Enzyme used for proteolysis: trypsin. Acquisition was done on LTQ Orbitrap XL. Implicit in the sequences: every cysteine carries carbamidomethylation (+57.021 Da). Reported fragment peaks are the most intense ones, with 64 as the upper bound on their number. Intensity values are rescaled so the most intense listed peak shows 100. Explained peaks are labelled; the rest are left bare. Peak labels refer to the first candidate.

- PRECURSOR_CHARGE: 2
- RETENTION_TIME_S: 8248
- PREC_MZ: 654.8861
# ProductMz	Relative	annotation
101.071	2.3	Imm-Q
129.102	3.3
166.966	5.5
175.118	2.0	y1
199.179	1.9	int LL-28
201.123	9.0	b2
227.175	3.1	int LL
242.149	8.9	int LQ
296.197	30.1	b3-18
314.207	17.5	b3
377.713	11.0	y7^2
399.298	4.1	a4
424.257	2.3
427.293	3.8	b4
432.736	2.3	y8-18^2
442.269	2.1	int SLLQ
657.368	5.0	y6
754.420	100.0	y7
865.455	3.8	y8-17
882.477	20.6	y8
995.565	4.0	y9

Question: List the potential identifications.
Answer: LSLLQPPNATVR
Chance of being right: 99%
Other possibilities: none in contention